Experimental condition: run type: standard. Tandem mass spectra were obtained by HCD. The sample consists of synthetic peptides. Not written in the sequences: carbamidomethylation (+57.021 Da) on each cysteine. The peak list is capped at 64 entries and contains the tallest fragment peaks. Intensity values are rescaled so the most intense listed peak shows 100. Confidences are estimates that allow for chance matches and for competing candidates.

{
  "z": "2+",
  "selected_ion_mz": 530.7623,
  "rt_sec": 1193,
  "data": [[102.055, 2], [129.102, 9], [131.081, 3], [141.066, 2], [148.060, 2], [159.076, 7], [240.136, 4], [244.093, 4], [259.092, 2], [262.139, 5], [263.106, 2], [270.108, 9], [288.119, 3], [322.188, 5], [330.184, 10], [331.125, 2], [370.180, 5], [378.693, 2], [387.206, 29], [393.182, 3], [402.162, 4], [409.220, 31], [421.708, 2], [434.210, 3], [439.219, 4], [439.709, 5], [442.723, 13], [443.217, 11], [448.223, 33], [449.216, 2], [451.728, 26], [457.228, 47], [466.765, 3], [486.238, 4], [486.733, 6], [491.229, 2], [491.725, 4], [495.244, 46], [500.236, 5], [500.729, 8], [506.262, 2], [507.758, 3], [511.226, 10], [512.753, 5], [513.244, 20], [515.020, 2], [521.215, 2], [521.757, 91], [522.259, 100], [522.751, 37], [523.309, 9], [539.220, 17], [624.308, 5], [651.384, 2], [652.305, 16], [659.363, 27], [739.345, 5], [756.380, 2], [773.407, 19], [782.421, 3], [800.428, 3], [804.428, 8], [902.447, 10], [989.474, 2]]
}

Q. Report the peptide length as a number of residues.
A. 9 amino acid residues.

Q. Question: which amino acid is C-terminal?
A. Phenylalanine (F)

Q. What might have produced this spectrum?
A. ASENHLSRF, probability 0.99

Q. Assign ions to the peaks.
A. 102.055 is imm. E; 131.081 is a2; 141.066 is b2-H2O; 159.076 is b2; 244.093 is internal-EN; 270.108 is b3-H2O; 288.119 is b3; 322.188 is y2; 330.184 is y5 2+; 331.125 is internal-SEN; 378.693 is y6-NH3 2+; 387.206 is y6 2+; 402.162 is b4; 409.220 is y3; 439.219 is b8-H2O 2+; 439.709 is b8-NH3 2+; 442.723 is y7-H2O 2+; 443.217 is y7-NH3 2+; 448.223 is b8 2+; 451.728 is y7 2+; 486.238 is y8-H2O 2+; 486.733 is y8-NH3 2+; 495.244 is y8 2+; 511.226 is a5; 521.215 is b5-H2O; 521.757 is precursor-H2O 2+; 522.259 is precursor-H2O 2+ isotope; 539.220 is b5; 624.308 is a6; 652.305 is b6; 659.363 is y5; 756.380 is y6-NH3; 773.407 is y6; 902.447 is y7; 989.474 is y8

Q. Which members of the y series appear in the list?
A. y2, y3, y5, y6, y7 and y8.